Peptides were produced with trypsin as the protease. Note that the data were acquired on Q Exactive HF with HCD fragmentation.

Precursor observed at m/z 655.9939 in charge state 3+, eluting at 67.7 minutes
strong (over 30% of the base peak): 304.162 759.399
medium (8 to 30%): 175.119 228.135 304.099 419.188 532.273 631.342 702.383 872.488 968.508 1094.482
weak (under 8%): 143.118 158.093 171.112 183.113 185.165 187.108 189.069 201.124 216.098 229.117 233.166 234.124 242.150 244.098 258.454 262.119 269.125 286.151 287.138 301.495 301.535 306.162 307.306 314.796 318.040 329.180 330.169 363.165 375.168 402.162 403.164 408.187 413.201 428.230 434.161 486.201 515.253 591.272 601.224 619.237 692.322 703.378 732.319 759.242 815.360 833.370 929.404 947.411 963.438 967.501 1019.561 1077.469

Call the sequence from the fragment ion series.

Precursor m/z = 655.9939, charge = 3+, neutral mass = 1964.960 Da.

Reading the y ions from the C-terminus, with water plus a proton (19.018) as the start:
y1 175.119: +156.101 = R
y2 304.162: +129.043 = E
y3 419.188: +115.026 = D
y4 532.273: +113.085 = L/I
y5 631.342: +99.069 = V
y6 702.383: +71.041 = A
y7 759.399: +57.016 = G
y8 872.488: +113.089 = L/I
y9 1019.561: +147.073 = F
End of the y ladder to MH+: 946.41 = a gap, not read here

b series from the N-terminal end, starting value H+ (1.007):
b2 189.069: +188.062 = a gap that may be G + M, or S + T (this step gives no order)
b3 304.099: +115.030 = D
b4 403.164: +99.065 = V
b6 619.237: +216.073 = a gap that may be D + T, or E + S (this step gives no order)
b7 732.319: +113.082 = L/I
b8 833.370: +101.051 = T
b9 947.411: +114.041 = N
b10 1094.482: +147.071 = F

Result: [gap 188.062]DV[gap 216.073]LTNFLGAVLDER, incomplete where a mass is shown. Each L may be isoleucine.

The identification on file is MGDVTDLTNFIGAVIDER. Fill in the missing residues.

The gap of 188.062 is MG, calculated 188.062.
The gap of 216.073 is TD, calculated 216.075.
The whole peptide comes to 1964.951 Da, against 1964.960 measured.

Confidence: firm, 99%
Fragment assignments: internal IG-CO = 143.118 | y(1)-NH3 = 158.093 | internal IG = 171.112 | y(1) = 175.119 | internal VT-H2O = 183.113 | b(2) = 189.069 | internal VT = 201.124 | internal TN = 216.098 | internal GAV = 228.135 | internal DL = 229.117 | internal NF-CO = 234.124 | internal IGA = 242.150 | internal NF = 262.119 | y(2)-H2O = 286.151 | y(2)-NH3 = 287.138 | b(3) = 304.099 | y(2) = 304.162 | internal LTN = 329.180 | internal TDL = 330.169 | internal TNF = 363.165 | a(4) = 375.168 | y(3)-NH3 = 402.162 | b(4) = 403.164 | y(3) = 419.188 | y(8)-NH3++ = 428.230 | b(5)-H2O = 486.201 | y(4)-NH3 = 515.253 | y(4) = 532.273 | b(6)-H2O = 601.224 | b(6) = 619.237 | y(5) = 631.342 | y(6) = 702.383 | b(7) = 732.319 | y(7) = 759.399 | b(8)-H2O = 815.360 | b(8) = 833.370 | y(8) = 872.488 | b(9)-H2O = 929.404 | b(9) = 947.411 | y(9) = 1019.561 | b(10)-NH3 = 1077.469 | b(10) = 1094.482